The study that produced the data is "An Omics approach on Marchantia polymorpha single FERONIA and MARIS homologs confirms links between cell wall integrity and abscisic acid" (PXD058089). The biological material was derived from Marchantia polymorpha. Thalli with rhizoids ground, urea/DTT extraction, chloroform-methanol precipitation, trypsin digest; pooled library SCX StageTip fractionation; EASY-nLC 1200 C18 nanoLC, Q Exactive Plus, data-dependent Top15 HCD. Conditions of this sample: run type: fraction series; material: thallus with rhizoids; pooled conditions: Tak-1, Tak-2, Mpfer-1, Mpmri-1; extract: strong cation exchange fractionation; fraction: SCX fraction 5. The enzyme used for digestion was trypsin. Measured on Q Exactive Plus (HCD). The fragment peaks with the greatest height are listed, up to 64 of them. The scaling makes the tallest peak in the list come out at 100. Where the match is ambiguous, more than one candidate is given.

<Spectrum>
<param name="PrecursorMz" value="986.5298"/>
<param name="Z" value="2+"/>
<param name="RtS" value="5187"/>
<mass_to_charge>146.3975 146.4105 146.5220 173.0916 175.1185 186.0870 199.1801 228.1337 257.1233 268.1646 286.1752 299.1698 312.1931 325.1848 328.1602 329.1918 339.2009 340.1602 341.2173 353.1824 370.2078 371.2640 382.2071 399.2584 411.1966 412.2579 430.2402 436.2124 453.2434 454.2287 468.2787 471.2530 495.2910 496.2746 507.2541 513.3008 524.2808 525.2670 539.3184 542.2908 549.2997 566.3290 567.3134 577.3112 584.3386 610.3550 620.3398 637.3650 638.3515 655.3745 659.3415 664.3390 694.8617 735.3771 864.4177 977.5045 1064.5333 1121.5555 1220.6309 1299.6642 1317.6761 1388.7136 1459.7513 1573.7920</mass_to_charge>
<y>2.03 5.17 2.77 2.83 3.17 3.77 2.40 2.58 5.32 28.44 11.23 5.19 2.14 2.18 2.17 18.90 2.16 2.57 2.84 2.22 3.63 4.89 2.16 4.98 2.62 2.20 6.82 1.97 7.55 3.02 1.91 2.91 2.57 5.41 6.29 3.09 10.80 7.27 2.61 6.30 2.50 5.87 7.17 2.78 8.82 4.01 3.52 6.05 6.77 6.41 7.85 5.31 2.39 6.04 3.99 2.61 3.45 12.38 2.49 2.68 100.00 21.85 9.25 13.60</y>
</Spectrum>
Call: ATLINAAPVGSLEASFTPGR - almost certain, 99%
Formula: C87H142N24O28 | Monoisotopic mass: 1971.0425 Da | Precursor mass error: +1.3 ppm | Explained intensity: 80% | Species: Marchantia polymorpha | Neutral mass: 1971.045 Da | Order not fixed by the main ion series: A1-T2, P18-G19
Peak identities: 1317.68: y13 | 268.16: b3-18 | 1388.71: y14 | 329.19: y3 | 1573.79: y16 | 1121.56: y11 | 286.18: b3 | 1459.75: y15 | 584.34: b6 | 659.34: y13(2+) | 567.31: b6-17 | 430.24: y4 | 638.35: b7-17 | 655.37: b7 | 637.37: b7-18 | 735.38: y7 | 566.33: b6-18 | 496.27: b5-17 | 257.12: NAA internal | 664.34: y6 | 299.17: INA internal | 399.26: b4 | 371.26: a4 | 864.42: y8 | 186.09: NA internal | 370.21: INAA internal | 1064.53: y10 | 175.12: y1 | 513.30: b5 | 341.22: LIN internal | 173.09: b2 | 577.31: y5 | 1299.66: y13-18 | 977.50: y9 | 228.13: IN internal | 495.29: b5-18 | 1220.63: y12 | 694.86: y14(2+) | 325.18: APVG internal | 339.20: AAPV internal